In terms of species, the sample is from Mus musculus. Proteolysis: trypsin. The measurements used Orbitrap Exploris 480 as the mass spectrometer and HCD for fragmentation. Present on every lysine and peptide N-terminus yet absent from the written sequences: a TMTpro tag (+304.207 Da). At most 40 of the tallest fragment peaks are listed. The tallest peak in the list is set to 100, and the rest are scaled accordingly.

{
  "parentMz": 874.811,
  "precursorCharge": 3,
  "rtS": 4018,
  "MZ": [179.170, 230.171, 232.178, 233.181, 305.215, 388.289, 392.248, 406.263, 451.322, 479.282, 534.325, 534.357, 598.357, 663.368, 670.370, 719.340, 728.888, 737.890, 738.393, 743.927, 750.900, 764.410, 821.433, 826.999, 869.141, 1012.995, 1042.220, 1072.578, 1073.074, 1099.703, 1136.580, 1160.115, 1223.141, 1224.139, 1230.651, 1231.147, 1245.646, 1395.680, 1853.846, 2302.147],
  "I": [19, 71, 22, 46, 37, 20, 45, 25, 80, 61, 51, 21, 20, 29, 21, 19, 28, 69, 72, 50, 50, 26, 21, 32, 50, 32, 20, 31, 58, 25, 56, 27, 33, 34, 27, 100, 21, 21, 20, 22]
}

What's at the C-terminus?
That is lysine (K).

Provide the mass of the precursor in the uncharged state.
(m/z − 1.00728) × 3 = 2621.411 Da.

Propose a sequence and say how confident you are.
- SSPSTGSLDSGNESKEK, 0.99

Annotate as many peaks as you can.
* 451.322 = y(1)+
* 479.282 = b(2)+
* 1073.074 = y(15)++ M+1
* 1136.580 = b(9)+
* 869.141 = p-NH3+++
* 743.927 = y(8)++
* 392.248 = b(1)+
* 305.215 = intact tag
* 1072.578 = y(15)++
* 663.368 = b(4)+
* 764.410 = b(5)+
* 1099.703 = y(4)+
* 821.433 = b(6)+

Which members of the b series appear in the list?
b1, b2, b4, b5, b6 and b9.

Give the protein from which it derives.
Arf-GAP with coiled-coil, ANK repeat and PH domain-containing protein 2 (Acap2, Q6ZQK5), residues 378 to 394.